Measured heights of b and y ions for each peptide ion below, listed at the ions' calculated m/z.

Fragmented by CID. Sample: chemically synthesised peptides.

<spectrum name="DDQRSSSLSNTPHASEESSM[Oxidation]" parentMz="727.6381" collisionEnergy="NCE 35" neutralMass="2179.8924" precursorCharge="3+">
<data>
  <p mz="253.085" intensity="6" label="y2"/>
  <p mz="340.117" intensity="5" label="y3"/>
  <p mz="469.160" intensity="1" label="y4"/>
  <p mz="495.695" intensity="1" label="y9^2"/>
  <p mz="545.742" intensity="2" label="b10^2"/>
  <p mz="546.219" intensity="3" label="y10^2"/>
  <p mz="596.265" intensity="10" label="b11^2"/>
  <p mz="598.202" intensity="2" label="y5"/>
  <p mz="603.241" intensity="3" label="y11^2"/>
  <p mz="644.792" intensity="5" label="b12^2"/>
  <p mz="646.757" intensity="6" label="y12^2"/>
  <p mz="685.234" intensity="1" label="y6"/>
  <p mz="689.285" intensity="7" label="b6"/>
  <p mz="703.299" intensity="3" label="y13^2"/>
  <p mz="713.321" intensity="2" label="b13^2"/>
  <p mz="748.840" intensity="2" label="b14^2"/>
  <p mz="776.317" intensity="1" label="b7"/>
  <p mz="792.356" intensity="6" label="b15^2"/>
  <p mz="856.877" intensity="17" label="b16^2"/>
  <p mz="889.401" intensity="4" label="b8"/>
  <p mz="893.331" intensity="2" label="y8"/>
  <p mz="921.398" intensity="68" label="b17^2"/>
  <p mz="964.914" intensity="66" label="b18^2"/>
  <p mz="976.433" intensity="2" label="b9"/>
  <p mz="990.383" intensity="18" label="y9"/>
  <p mz="1008.430" intensity="100" label="b19^2"/>
  <p mz="1090.476" intensity="2" label="b10"/>
  <p mz="1091.431" intensity="3" label="y10"/>
  <p mz="1191.524" intensity="1" label="b11"/>
</data>
</spectrum>

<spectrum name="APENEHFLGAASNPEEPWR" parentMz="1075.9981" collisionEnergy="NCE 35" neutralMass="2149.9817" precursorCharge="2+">
<data>
  <p mz="412.183" intensity="1" label="b4"/>
  <p mz="458.251" intensity="45" label="y3"/>
  <p mz="541.225" intensity="7" label="b5"/>
  <p mz="569.270" intensity="4" label="b11^2"/>
  <p mz="587.294" intensity="24" label="y4"/>
  <p mz="607.283" intensity="6" label="y11^2"/>
  <p mz="612.786" intensity="1" label="b12^2"/>
  <p mz="669.807" intensity="1" label="b13^2"/>
  <p mz="678.284" intensity="17" label="b6"/>
  <p mz="716.336" intensity="3" label="y5"/>
  <p mz="737.360" intensity="1" label="y13^2"/>
  <p mz="805.889" intensity="10" label="y14^2"/>
  <p mz="813.389" intensity="100" label="y6"/>
  <p mz="825.353" intensity="39" label="b7"/>
  <p mz="870.410" intensity="2" label="y15^2"/>
  <p mz="927.432" intensity="93" label="y7"/>
  <p mz="938.437" intensity="49" label="b8"/>
  <p mz="988.942" intensity="2" label="b18^2"/>
  <p mz="991.953" intensity="21" label="y17^2"/>
  <p mz="995.458" intensity="19" label="b9"/>
  <p mz="1014.464" intensity="46" label="y8"/>
  <p mz="1040.480" intensity="10" label="y18^2"/>
  <p mz="1066.495" intensity="38" label="b10"/>
  <p mz="1085.501" intensity="40" label="y9"/>
  <p mz="1137.532" intensity="28" label="b11"/>
  <p mz="1156.538" intensity="23" label="y10"/>
  <p mz="1213.560" intensity="97" label="y11"/>
  <p mz="1224.564" intensity="12" label="b12"/>
  <p mz="1326.644" intensity="68" label="y12"/>
  <p mz="1338.607" intensity="47" label="b13"/>
  <p mz="1473.712" intensity="41" label="y13"/>
  <p mz="1564.703" intensity="12" label="b15"/>
  <p mz="1610.771" intensity="20" label="y14"/>
  <p mz="1693.745" intensity="24" label="b16"/>
  <p mz="1739.814" intensity="2" label="y15"/>
  <p mz="1853.857" intensity="2" label="y16"/>
  <p mz="1976.877" intensity="2" label="b18"/>
</data>
</spectrum>

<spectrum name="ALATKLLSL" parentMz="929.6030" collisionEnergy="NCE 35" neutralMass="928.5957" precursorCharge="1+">
<data>
  <p mz="357.213" intensity="6" label="b4"/>
  <p mz="485.308" intensity="11" label="b5"/>
  <p mz="573.397" intensity="6" label="y5"/>
  <p mz="598.392" intensity="41" label="b6"/>
  <p mz="674.445" intensity="10" label="y6"/>
  <p mz="711.476" intensity="100" label="b7"/>
  <p mz="745.482" intensity="8" label="y7"/>
  <p mz="798.508" intensity="70" label="b8"/>
</data>
</spectrum>

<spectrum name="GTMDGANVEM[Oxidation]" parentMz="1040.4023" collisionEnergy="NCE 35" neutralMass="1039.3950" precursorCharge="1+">
<data>
  <p mz="295.096" intensity="3" label="y2"/>
  <p mz="394.164" intensity="7" label="y3"/>
  <p mz="508.207" intensity="22" label="y4"/>
  <p mz="533.202" intensity="5" label="b6"/>
  <p mz="579.244" intensity="9" label="y5"/>
  <p mz="636.266" intensity="30" label="y6"/>
  <p mz="647.245" intensity="20" label="b7"/>
  <p mz="746.314" intensity="100" label="b8"/>
  <p mz="751.293" intensity="19" label="y7"/>
  <p mz="875.356" intensity="74" label="b9"/>
  <p mz="882.333" intensity="28" label="y8"/>
  <p mz="983.381" intensity="1" label="y9"/>
</data>
</spectrum>

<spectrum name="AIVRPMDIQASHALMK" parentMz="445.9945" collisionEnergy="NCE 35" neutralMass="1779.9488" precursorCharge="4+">
<data>
  <p mz="185.128" intensity="3" label="b2"/>
  <p mz="499.776" intensity="2" label="y9^2"/>
  <p mz="532.950" intensity="100" label="y14^3"/>
  <p mz="570.644" intensity="3" label="y15^3"/>
</data>
</spectrum>

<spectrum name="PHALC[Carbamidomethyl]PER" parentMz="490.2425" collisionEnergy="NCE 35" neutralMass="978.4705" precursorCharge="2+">
<data>
  <p mz="175.119" intensity="5" label="y1"/>
  <p mz="235.119" intensity="76" label="b2"/>
  <p mz="290.139" intensity="1" label="b5^2"/>
  <p mz="304.162" intensity="2" label="y2"/>
  <p mz="306.156" intensity="9" label="b3"/>
  <p mz="373.187" intensity="6" label="y6^2"/>
  <p mz="401.214" intensity="13" label="y3"/>
  <p mz="403.187" intensity="4" label="b7^2"/>
  <p mz="419.240" intensity="9" label="b4"/>
  <p mz="441.716" intensity="79" label="y7^2"/>
  <p mz="561.245" intensity="19" label="y4"/>
  <p mz="579.271" intensity="7" label="b5"/>
  <p mz="674.329" intensity="36" label="y5"/>
  <p mz="676.324" intensity="2" label="b6"/>
  <p mz="745.366" intensity="100" label="y6"/>
  <p mz="805.366" intensity="7" label="b7"/>
  <p mz="882.425" intensity="3" label="y7"/>
</data>
</spectrum>

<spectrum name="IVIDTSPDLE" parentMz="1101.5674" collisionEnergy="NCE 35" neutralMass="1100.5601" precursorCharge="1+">
<data>
  <p mz="326.244" intensity="2" label="b3"/>
  <p mz="441.271" intensity="4" label="b4"/>
  <p mz="473.224" intensity="53" label="y4"/>
  <p mz="542.318" intensity="4" label="b5"/>
  <p mz="560.256" intensity="24" label="y5"/>
  <p mz="629.350" intensity="41" label="b6"/>
  <p mz="661.304" intensity="11" label="y6"/>
  <p mz="726.403" intensity="5" label="b7"/>
  <p mz="776.331" intensity="18" label="y7"/>
  <p mz="841.430" intensity="28" label="b8"/>
  <p mz="889.415" intensity="32" label="y8"/>
  <p mz="954.514" intensity="100" label="b9"/>
  <p mz="988.483" intensity="3" label="y9"/>
</data>
</spectrum>

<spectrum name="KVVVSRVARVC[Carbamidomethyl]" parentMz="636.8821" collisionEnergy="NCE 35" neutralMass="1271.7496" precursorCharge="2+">
<data>
  <p mz="179.048" intensity="2" label="y1"/>
  <p mz="228.171" intensity="3" label="b2"/>
  <p mz="257.173" intensity="1" label="b5^2"/>
  <p mz="278.117" intensity="5" label="y2"/>
  <p mz="327.239" intensity="7" label="b3"/>
  <p mz="335.224" intensity="1" label="b6^2"/>
  <p mz="380.716" intensity="2" label="y6^2"/>
  <p mz="384.758" intensity="3" label="b7^2"/>
  <p mz="420.277" intensity="2" label="b8^2"/>
  <p mz="424.232" intensity="4" label="y7^2"/>
  <p mz="426.307" intensity="7" label="b4"/>
  <p mz="434.218" intensity="7" label="y3"/>
  <p mz="473.766" intensity="6" label="y8^2"/>
  <p mz="498.327" intensity="100" label="b9^2"/>
  <p mz="505.255" intensity="12" label="y4"/>
  <p mz="513.340" intensity="5" label="b5"/>
  <p mz="523.300" intensity="14" label="y9^2"/>
  <p mz="547.861" intensity="22" label="b10^2"/>
  <p mz="572.835" intensity="13" label="y10^2"/>
  <p mz="604.324" intensity="31" label="y5"/>
  <p mz="669.441" intensity="11" label="b6"/>
  <p mz="760.425" intensity="7" label="y6"/>
  <p mz="768.509" intensity="12" label="b7"/>
  <p mz="839.546" intensity="9" label="b8"/>
  <p mz="847.457" intensity="7" label="y7"/>
  <p mz="946.525" intensity="3" label="y8"/>
  <p mz="995.647" intensity="2" label="b9"/>
  <p mz="1045.594" intensity="2" label="y9"/>
  <p mz="1094.716" intensity="7" label="b10"/>
  <p mz="1144.662" intensity="3" label="y10"/>
</data>
</spectrum>

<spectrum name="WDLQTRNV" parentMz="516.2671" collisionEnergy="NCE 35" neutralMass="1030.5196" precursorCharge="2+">
<data>
  <p mz="232.129" intensity="14" label="y2"/>
  <p mz="302.114" intensity="69" label="b2"/>
  <p mz="365.714" intensity="10" label="y6^2"/>
  <p mz="388.230" intensity="29" label="y3"/>
  <p mz="400.706" intensity="7" label="b6^2"/>
  <p mz="415.198" intensity="33" label="b3"/>
  <p mz="457.728" intensity="98" label="b7^2"/>
  <p mz="489.278" intensity="88" label="y4"/>
  <p mz="543.256" intensity="24" label="b4"/>
  <p mz="617.337" intensity="62" label="y5"/>
  <p mz="644.304" intensity="7" label="b5"/>
  <p mz="730.421" intensity="100" label="y6"/>
  <p mz="800.405" intensity="29" label="b6"/>
  <p mz="845.448" intensity="21" label="y7"/>
  <p mz="914.448" intensity="21" label="b7"/>
</data>
</spectrum>

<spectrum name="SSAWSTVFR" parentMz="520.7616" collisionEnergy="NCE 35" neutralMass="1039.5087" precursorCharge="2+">
<data>
  <p mz="175.119" intensity="7" label="y1"/>
  <p mz="246.108" intensity="8" label="b3"/>
  <p mz="305.171" intensity="3" label="y5^2"/>
  <p mz="322.187" intensity="15" label="y2"/>
  <p mz="398.211" intensity="7" label="y6^2"/>
  <p mz="421.256" intensity="11" label="y3"/>
  <p mz="432.188" intensity="36" label="b4"/>
  <p mz="477.246" intensity="4" label="y8^2"/>
  <p mz="609.336" intensity="100" label="y5"/>
  <p mz="620.267" intensity="2" label="b6"/>
  <p mz="719.336" intensity="3" label="b7"/>
  <p mz="795.415" intensity="80" label="y6"/>
  <p mz="866.452" intensity="16" label="y7"/>
</data>
</spectrum>

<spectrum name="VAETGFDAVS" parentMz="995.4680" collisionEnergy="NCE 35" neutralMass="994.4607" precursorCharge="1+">
<data>
  <p mz="605.293" intensity="3" label="b6"/>
  <p mz="696.320" intensity="5" label="y7"/>
  <p mz="720.320" intensity="9" label="b7"/>
  <p mz="791.357" intensity="30" label="b8"/>
  <p mz="825.362" intensity="4" label="y8"/>
  <p mz="890.425" intensity="100" label="b9"/>
</data>
</spectrum>

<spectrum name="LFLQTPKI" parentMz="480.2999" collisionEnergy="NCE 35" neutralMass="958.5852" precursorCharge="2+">
<data>
  <p mz="260.197" intensity="4" label="y2"/>
  <p mz="261.160" intensity="48" label="b2"/>
  <p mz="357.250" intensity="13" label="y3"/>
  <p mz="374.244" intensity="11" label="b3"/>
  <p mz="414.753" intensity="3" label="b7^2"/>
  <p mz="423.758" intensity="5" label="y7^2"/>
  <p mz="458.297" intensity="16" label="y4"/>
  <p mz="502.302" intensity="6" label="b4"/>
  <p mz="586.356" intensity="23" label="y5"/>
  <p mz="603.350" intensity="5" label="b5"/>
  <p mz="699.440" intensity="100" label="y6"/>
  <p mz="700.403" intensity="34" label="b6"/>
  <p mz="828.498" intensity="5" label="b7"/>
  <p mz="846.508" intensity="7" label="y7"/>
</data>
</spectrum>

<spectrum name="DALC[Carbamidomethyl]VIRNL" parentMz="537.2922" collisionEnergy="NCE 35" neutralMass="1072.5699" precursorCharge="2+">
<data>
  <p mz="187.071" intensity="4" label="b2"/>
  <p mz="246.145" intensity="10" label="y2"/>
  <p mz="300.155" intensity="6" label="b3"/>
  <p mz="387.718" intensity="5" label="y6^2"/>
  <p mz="402.246" intensity="31" label="y3"/>
  <p mz="414.723" intensity="10" label="b7^2"/>
  <p mz="444.260" intensity="20" label="y7^2"/>
  <p mz="460.186" intensity="10" label="b4"/>
  <p mz="471.745" intensity="100" label="b8^2"/>
  <p mz="515.330" intensity="42" label="y4"/>
  <p mz="559.254" intensity="12" label="b5"/>
  <p mz="614.398" intensity="14" label="y5"/>
  <p mz="672.339" intensity="17" label="b6"/>
  <p mz="774.429" intensity="17" label="y6"/>
  <p mz="828.440" intensity="26" label="b7"/>
  <p mz="887.513" intensity="2" label="y7"/>
  <p mz="942.483" intensity="13" label="b8"/>
</data>
</spectrum>

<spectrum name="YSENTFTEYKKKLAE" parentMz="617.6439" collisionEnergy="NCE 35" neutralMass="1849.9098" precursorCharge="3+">
<data>
  <p mz="251.103" intensity="12" label="b2"/>
  <p mz="440.269" intensity="9" label="y7^2"/>
  <p mz="460.277" intensity="2" label="y4"/>
  <p mz="494.188" intensity="2" label="b4"/>
  <p mz="504.790" intensity="2" label="y8^2"/>
  <p mz="555.314" intensity="7" label="y9^2"/>
  <p mz="588.372" intensity="8" label="y5"/>
  <p mz="595.236" intensity="2" label="b5"/>
  <p mz="628.848" intensity="9" label="y10^2"/>
  <p mz="679.372" intensity="13" label="y11^2"/>
  <p mz="716.466" intensity="2" label="y6"/>
  <p mz="736.393" intensity="29" label="y12^2"/>
  <p mz="760.375" intensity="1" label="b12^2"/>
  <p mz="800.914" intensity="100" label="y13^2"/>
  <p mz="843.352" intensity="2" label="b7"/>
  <p mz="844.430" intensity="78" label="y14^2"/>
  <p mz="852.436" intensity="6" label="b14^2"/>
  <p mz="879.530" intensity="2" label="y7"/>
</data>
</spectrum>